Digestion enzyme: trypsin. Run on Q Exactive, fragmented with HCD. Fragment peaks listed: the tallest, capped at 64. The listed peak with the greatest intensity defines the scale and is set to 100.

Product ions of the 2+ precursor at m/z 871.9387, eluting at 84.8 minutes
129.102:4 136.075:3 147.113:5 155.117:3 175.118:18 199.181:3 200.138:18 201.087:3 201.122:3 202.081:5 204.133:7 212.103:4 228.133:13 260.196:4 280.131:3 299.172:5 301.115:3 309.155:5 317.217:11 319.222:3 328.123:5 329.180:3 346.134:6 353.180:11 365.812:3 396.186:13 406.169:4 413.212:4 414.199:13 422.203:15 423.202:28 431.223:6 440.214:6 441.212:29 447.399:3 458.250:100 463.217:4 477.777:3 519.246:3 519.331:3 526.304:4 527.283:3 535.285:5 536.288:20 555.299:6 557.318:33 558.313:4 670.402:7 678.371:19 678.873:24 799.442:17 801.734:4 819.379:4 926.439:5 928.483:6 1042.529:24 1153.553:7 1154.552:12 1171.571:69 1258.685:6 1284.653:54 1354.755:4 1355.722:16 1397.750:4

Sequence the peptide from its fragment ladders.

Precursor: m/z 871.9387; charge: 2+; neutral mass: 1741.863 Da.

y series read C-terminus first; origin at water plus a proton (19.018):
y1 175.118: +156.100 = R
y3 458.250: +283.132 = a gap that may be P + W (this step gives no order)
y4 557.318: +99.068 = V
y5 670.402: +113.084 = L/I
y6 799.442: +129.040 = E
y7 928.483: +129.041 = E
y8 1042.529: +114.046 = N
y9 1171.571: +129.042 = E
y10 1284.653: +113.082 = L/I
y11 1397.750: +113.097 = L/I
From the final y ion to the full peptide (MH+): 345.12 = an unassigned stretch

Sequence with mass gaps: <gap 345.12>LLENEELV<gap 283.132>R. Each L may be isoleucine.

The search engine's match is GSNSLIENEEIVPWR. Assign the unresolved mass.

GSNS accounts for the 345.12 gap (calc. 345.128).
PW accounts for the 283.132 gap (calc. 283.132).
Peptide mass: 1741.864 Da (calculated).

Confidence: 0.99
Assignments:
- 175.12: y_1
- 458.25: y_3
- 557.32: y_4
- 670.40: y_5
- 799.44: y_6
- 928.48: y_7
- 1042.53: y_8
- 1171.57: y_9
- 1284.65: y_10
- 1397.75: y_11
- 346.13: b_4
- 1153.55: y_9-H2O
- 1154.55: y_9-NH3
- 328.12: b_4-H2O
- 441.21: b_5-H2O
- 201.12: int SL
- 202.08: int SN